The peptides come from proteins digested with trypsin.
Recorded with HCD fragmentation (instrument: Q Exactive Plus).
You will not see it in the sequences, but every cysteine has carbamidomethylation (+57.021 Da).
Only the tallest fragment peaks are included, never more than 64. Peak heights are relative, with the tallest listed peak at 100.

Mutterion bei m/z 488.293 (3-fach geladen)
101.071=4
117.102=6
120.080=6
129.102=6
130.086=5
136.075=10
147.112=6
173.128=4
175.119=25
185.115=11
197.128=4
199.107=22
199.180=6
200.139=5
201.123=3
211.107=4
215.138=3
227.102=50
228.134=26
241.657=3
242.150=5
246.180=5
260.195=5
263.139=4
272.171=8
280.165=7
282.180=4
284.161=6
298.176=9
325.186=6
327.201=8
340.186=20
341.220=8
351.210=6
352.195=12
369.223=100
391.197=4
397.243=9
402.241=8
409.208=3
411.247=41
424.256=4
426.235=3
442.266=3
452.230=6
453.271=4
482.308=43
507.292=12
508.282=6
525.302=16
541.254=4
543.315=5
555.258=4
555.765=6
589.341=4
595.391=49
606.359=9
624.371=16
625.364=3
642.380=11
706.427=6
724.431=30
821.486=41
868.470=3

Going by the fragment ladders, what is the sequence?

Precursor (3+) at m/z 488.293: neutral mass 1461.857 Da.

y series from the C-terminal end, starting value H2O + H+ (19.018):
y1 175.119: +156.101 = R
y2 272.171: +97.052 = P
y3 369.223: +97.052 = P
y4 482.308: +113.085 = L/I
y5 595.391: +113.083 = L/I
y6 724.431: +129.040 = E
y7 821.486: +97.055 = P
Step from the last y ion to MH+: 641.38 = a gap (residues unknown)

b series, read from the N-terminus, starting from a proton (1.007):
b2 228.134: +227.127 = a gap that may be A + R, or L/I + N, or Q + V (this step gives no order)
b3 341.220: +113.086 = L/I
b4 442.266: +101.046 = T
b5 543.315: +101.049 = T
b6 642.380: +99.065 = V
b8 868.470: +226.090 = a gap that may be E + P (this step gives no order)

From these steps alone: [gap 227.127]LTTVPELLPPR. L is written for L/I.

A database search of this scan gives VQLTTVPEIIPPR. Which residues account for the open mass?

- VQ: calculated 227.127, observed 227.127
Whole peptide: calculated 1461.856 Da, measured 1461.857.

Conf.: very strong
Fragment ions: {"101.071": "immonium Q", "173.128": "int TV-CO", "175.119": "y1", "185.115": "y3^2", "197.128": "int VP", "199.107": "int PE-CO", "200.139": "a2", "201.123": "int TV", "211.107": "b2-NH3", "215.138": "int LT", "227.102": "int PE", "228.134": "b2", "241.657": "y4^2", "242.150": "int QL", "272.171": "y2", "280.165": "int TVP-H2O", "298.176": "int TVP", "340.186": "int PEI", "341.220": "b3", "352.195": "y3-NH3", "369.223": "y3", "402.241": "y7-H2O^2", "411.247": "y7^2", "424.256": "b4-H2O", "442.266": "b4", "453.271": "int PEII", "482.308": "y4", "525.302": "b5-H2O", "543.315": "b5", "595.391": "y5", "624.371": "b6-H2O", "642.380": "b6", "706.427": "y6-H2O", "724.431": "y6", "821.486": "y7", "868.470": "b8"}